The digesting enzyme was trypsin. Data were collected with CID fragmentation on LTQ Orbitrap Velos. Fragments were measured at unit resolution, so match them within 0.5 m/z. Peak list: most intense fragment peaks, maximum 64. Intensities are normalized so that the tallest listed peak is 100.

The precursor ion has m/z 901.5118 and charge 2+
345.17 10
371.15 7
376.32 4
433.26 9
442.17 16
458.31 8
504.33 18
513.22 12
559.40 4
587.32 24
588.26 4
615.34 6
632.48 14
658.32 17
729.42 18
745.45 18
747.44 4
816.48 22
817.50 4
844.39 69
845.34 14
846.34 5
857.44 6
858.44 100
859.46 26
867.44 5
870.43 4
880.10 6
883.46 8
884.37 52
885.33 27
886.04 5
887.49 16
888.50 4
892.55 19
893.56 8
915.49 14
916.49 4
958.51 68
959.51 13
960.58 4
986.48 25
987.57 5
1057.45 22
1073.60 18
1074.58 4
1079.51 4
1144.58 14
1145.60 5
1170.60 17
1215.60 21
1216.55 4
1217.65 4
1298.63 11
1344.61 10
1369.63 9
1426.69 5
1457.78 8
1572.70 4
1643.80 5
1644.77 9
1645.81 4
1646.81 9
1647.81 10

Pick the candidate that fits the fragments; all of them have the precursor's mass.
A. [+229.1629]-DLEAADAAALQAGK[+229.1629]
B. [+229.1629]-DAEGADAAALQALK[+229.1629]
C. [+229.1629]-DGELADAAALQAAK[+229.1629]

The answer is A, [+229.1629]-DLEAADAAALQAGK[+229.1629]. Matched b and y fragment ions: 26 for A, 6 for B and 5 for C.

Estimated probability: 99%
Fragment ions:
y1: 376.32
y2: 433.26
y3: 504.33
y4: 632.48
y5: 745.45
y6: 816.48
y7: 887.49
y8: 958.51
y9: 1073.60
y10: 1144.58
y11: 1215.60
y12: 1344.61
y13: 1457.78
b1: 345.17
b2: 458.31
b3: 587.32
b4: 658.32
b5: 729.42
b6: 844.39
b7: 915.49
b8: 986.48
b9: 1057.45
b10: 1170.60
b11: 1298.63
b12: 1369.63
b13: 1426.69
y4-NH3: 615.34
y7-NH3: 870.43
a3: 559.40
precursor-H2O++: 892.55
b3 M+1: 588.26
y6 M+1: 817.50
b6 M+1: 845.34
y7 M+1: 888.50
b7 M+1: 916.49
y8 M+1: 959.51
b8 M+1: 987.57
y9 M+1: 1074.58
y10 M+1: 1145.60
y11 M+1: 1216.55